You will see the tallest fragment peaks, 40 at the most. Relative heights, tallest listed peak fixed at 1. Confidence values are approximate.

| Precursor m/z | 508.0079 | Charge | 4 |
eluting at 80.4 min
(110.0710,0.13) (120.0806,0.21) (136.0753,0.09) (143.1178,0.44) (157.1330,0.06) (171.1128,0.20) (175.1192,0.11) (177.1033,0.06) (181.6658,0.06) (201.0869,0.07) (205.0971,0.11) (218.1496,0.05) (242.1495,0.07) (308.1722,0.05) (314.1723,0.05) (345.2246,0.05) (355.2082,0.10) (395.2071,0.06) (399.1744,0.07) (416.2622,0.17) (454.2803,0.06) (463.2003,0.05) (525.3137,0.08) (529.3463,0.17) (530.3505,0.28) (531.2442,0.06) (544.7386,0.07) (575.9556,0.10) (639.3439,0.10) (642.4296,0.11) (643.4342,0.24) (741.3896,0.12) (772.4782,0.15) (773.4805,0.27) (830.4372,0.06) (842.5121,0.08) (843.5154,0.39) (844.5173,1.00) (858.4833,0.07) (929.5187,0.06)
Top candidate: FGVPM(ox)GFGGPHAGYLAVHAK, 99%
Precursor error: -0.7 ppm | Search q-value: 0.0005 | Protein match: Probable glycine dehydrogenase (decarboxylating) (gcvP, P9WN53) | Location: 273-292 | Residues the ladder does not order: F1-G2, P4-M5, G6-F7, G8-H11, G13-L15, A19-K20
Fragment ions: [(120.0806, "imm(F)"), (110.0710, "imm(H)"), (741.3896, "y15^2"), (205.0971, "b2"), (355.2082, "y3"), (639.3439, "y13^2"), (575.9556, "y17^3"), (136.0753, "imm(Y)"), (525.3137, "y5"), (858.4833, "y8"), (929.5187, "y9"), (454.2803, "y4"), (177.1033, "a2"), (308.1722, "AVH internal"), (218.1496, "y2")]
Likely also present: AVAELLAVAR (2+, m/z 506.81): b2 171.1128, y1 175.1192, b3 242.1495, y3 345.2246, y4 416.2622, y5 529.3463, y6 642.4296, y8 842.5121

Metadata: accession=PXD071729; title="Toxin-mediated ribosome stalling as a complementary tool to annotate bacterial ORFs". The origin of the sample is Mycobacterium tuberculosis H37Rv. Cleaved with trypsin. Spectra from Orbitrap Eclipse.